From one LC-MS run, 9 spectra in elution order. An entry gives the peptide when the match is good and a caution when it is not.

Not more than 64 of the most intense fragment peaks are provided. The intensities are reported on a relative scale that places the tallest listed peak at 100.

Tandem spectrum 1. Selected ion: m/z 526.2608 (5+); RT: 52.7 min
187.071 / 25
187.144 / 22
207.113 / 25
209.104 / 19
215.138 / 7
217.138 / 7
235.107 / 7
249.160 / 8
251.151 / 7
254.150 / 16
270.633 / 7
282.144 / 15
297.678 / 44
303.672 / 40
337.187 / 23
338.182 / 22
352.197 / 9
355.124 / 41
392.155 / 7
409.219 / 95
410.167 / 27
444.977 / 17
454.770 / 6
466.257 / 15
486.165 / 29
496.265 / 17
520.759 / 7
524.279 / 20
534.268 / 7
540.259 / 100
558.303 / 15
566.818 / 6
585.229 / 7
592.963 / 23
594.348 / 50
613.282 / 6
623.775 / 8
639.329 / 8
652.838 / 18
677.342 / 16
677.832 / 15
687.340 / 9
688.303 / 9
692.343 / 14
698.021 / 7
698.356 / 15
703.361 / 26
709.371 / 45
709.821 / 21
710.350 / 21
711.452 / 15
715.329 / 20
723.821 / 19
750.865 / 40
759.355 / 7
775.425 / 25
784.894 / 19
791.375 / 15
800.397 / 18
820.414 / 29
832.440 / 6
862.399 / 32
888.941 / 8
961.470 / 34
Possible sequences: not identified
Measured neutral mass: 2626.268 Da

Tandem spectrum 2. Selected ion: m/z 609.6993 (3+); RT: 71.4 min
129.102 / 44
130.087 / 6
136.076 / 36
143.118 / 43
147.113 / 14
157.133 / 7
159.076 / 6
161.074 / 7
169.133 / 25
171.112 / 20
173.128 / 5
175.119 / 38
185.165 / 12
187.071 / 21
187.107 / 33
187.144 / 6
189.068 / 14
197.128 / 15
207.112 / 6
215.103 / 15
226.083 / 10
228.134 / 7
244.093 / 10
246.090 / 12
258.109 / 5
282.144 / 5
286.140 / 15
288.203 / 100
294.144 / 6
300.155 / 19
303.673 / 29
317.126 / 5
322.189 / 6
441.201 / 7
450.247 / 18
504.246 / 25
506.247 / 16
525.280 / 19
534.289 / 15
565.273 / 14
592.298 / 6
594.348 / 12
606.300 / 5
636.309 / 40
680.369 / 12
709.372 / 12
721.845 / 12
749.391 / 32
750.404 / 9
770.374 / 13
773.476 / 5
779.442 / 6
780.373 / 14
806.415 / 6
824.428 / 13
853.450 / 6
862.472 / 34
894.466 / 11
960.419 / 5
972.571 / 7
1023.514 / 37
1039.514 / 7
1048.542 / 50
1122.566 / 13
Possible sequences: unassigned
Measured neutral mass: 1826.076 Da

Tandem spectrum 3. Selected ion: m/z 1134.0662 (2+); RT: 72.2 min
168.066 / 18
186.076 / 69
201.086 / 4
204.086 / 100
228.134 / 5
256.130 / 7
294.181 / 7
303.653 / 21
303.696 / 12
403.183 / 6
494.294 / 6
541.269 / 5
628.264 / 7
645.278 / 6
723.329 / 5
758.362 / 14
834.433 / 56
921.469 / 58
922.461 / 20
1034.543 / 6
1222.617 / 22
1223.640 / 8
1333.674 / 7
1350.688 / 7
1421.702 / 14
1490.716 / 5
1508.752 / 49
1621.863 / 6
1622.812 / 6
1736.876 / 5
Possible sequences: unknown
Measured neutral mass: 2266.118 Da

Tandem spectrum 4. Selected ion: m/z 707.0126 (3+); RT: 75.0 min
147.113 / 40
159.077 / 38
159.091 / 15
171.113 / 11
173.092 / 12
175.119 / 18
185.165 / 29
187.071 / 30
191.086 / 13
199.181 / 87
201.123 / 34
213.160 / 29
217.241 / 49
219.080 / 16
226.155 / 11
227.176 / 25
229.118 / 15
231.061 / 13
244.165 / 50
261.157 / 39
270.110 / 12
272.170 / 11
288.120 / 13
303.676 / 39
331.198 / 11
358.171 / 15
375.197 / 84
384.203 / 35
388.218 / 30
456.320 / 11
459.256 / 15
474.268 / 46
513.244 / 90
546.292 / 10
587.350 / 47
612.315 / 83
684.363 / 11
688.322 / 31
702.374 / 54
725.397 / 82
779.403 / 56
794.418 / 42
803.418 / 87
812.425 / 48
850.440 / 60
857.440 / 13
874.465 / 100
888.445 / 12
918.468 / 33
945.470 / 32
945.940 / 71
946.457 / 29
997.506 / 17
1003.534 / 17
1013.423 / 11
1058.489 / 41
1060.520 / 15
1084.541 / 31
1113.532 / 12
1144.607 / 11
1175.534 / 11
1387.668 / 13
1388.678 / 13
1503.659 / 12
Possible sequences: unknown
Measured neutral mass: 2118.016 Da

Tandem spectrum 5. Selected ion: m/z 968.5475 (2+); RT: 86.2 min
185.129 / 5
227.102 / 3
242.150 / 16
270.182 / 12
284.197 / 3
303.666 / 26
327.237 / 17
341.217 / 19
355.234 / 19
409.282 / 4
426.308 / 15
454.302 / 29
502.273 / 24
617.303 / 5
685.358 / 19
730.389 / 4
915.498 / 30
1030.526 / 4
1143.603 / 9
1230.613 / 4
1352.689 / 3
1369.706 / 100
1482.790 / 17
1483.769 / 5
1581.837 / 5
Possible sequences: {"AIGLVIPELNGKLDGAAQR with an M+1 precursor": "90%"}
Measured neutral mass: 1935.080 Da (M+1 peak)
Ions assigned: 915.50 = y9 | 454.30 = b5 | 502.27 = y5 | 355.23 = b4 | 327.24 = a4 | 242.15 = b3 | 426.31 = a5 | 270.18 = int(GLV) | 617.30 = y6 | 185.13 = b2 | 730.39 = y7 | 284.20 = int(IGL)

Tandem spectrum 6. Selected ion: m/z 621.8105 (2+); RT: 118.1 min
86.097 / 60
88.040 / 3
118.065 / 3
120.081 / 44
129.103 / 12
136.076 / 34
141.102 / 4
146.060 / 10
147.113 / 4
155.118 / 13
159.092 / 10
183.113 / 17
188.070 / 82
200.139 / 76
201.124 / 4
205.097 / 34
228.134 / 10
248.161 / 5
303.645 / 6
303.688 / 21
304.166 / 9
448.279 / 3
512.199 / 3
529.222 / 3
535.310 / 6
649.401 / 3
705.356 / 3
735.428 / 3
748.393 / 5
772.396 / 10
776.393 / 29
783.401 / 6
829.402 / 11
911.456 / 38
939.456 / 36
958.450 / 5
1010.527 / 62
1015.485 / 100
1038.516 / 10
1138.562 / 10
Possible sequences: no confident match
Measured neutral mass: 1241.606 Da

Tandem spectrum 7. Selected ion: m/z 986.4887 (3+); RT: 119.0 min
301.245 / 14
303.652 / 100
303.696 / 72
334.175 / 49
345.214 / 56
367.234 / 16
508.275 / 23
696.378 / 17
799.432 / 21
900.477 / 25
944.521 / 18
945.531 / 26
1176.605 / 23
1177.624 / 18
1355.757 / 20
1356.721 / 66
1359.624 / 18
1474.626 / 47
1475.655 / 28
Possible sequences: no reliable match
Measured neutral mass: 2956.444 Da

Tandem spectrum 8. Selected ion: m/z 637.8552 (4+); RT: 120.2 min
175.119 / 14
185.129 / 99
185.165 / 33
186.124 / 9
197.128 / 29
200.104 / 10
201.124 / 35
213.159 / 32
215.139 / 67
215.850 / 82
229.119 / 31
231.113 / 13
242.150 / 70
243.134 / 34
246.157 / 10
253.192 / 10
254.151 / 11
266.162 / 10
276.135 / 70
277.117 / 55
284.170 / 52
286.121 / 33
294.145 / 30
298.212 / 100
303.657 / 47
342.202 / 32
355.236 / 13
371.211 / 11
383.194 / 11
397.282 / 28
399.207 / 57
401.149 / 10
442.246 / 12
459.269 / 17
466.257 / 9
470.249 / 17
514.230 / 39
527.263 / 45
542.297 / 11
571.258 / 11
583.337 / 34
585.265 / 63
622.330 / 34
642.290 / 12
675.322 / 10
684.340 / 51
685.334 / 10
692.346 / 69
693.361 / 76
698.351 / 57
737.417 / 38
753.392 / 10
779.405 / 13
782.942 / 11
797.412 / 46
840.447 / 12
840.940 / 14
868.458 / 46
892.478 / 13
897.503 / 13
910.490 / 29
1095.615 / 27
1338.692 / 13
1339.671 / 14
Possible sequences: no peptide assigned
Measured neutral mass: 2547.392 Da

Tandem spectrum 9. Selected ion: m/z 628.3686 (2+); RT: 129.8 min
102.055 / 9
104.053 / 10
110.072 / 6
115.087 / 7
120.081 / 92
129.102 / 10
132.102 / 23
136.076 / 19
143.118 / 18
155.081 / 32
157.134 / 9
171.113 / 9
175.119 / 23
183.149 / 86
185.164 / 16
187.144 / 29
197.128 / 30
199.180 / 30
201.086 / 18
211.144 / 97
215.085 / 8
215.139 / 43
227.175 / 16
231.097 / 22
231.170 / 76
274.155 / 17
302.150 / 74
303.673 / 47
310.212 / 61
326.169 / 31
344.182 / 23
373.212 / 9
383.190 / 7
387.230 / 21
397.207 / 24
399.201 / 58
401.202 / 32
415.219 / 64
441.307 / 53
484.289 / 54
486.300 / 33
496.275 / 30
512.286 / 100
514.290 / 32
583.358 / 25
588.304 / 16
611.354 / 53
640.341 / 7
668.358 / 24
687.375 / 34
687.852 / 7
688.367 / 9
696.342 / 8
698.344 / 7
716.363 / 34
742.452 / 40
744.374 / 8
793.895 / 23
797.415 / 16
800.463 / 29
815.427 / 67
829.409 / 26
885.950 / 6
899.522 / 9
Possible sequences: not identified
Measured neutral mass: 1254.723 Da

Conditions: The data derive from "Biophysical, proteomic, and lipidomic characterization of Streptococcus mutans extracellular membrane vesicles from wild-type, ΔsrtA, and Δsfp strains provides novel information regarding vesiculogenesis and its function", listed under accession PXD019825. Material from Streptococcus mutans serotype C was analysed. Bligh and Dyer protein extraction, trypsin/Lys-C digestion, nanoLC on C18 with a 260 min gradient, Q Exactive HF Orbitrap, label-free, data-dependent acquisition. Sample conditions: material: cytoplasmic membrane; medium: Terleckyj defined medium; genotype: wild type. The protease used was trypsin. MS instrument: Q Exactive HF.